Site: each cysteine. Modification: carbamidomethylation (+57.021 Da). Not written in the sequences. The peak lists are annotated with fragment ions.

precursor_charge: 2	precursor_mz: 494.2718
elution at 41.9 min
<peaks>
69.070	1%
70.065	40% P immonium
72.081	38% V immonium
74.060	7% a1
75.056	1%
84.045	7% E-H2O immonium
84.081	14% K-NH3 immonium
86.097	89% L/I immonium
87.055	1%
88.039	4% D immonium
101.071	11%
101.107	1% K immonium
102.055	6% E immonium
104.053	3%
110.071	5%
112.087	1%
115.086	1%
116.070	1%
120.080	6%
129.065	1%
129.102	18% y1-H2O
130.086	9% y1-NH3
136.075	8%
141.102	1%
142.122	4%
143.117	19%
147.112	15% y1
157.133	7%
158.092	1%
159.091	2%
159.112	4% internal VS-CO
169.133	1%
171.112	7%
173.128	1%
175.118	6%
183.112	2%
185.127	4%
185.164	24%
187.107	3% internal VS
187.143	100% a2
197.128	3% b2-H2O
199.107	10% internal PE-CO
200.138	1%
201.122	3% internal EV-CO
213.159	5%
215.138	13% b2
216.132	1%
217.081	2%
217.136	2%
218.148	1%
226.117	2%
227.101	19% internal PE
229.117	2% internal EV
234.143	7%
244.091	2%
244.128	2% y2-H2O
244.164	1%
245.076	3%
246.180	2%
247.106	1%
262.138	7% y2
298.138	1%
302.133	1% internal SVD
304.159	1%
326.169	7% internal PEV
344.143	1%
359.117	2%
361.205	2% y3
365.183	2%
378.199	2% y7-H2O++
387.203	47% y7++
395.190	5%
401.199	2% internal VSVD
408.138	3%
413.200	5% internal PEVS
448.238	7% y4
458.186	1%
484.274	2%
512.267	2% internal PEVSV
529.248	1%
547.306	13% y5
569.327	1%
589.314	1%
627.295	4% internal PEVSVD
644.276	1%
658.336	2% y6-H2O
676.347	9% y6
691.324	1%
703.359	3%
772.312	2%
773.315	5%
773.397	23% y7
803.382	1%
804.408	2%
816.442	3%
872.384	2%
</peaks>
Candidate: TIPEVSVDK (almost certain)
PTMs: none | Molecular formula: C43H74N10O16 | Precursor mass error: +0.6 ppm | Share of listed intensity explained: 74% | Source protein: Desmoplakin b (LOC115591463, A0A671W225) | Measured neutral mass: 986.529 Da | Residues whose order the peaks leave open: T1-I2

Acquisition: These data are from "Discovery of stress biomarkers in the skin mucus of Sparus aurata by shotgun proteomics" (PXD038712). organism=Sparus aurata. Sample conditions: material: skin mucus; treatment: hypoxia. Protease used: trypsin. Spectra were acquired on Q Exactive.